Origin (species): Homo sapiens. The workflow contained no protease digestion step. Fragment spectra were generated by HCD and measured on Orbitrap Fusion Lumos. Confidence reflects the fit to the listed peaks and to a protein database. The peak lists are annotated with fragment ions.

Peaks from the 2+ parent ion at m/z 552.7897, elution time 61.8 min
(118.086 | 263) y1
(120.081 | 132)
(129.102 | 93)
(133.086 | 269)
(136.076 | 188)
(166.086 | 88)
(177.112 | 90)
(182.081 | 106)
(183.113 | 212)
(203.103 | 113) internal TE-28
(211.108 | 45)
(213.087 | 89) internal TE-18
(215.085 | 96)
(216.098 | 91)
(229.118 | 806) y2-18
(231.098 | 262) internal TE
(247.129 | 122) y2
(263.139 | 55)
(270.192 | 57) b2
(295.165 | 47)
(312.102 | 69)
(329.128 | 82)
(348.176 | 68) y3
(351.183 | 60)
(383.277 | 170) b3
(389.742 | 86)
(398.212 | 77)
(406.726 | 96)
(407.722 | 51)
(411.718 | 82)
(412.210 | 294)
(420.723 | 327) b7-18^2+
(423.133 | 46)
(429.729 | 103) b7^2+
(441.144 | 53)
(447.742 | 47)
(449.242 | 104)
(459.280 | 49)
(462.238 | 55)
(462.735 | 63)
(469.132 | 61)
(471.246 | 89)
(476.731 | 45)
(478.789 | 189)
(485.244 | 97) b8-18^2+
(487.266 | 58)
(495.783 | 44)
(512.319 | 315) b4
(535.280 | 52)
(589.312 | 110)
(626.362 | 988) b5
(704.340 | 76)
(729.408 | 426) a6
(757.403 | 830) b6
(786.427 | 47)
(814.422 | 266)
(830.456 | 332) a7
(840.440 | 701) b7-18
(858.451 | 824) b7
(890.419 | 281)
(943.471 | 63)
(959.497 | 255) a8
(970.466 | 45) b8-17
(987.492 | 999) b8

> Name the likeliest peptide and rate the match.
{"RLLENMTEV": "99%"}

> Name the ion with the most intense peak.
Peak at m/z 987.492, assigned b8: the first 8 residues (RLLENMTE), charge 1+.

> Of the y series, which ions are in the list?
y1, y2 and y3.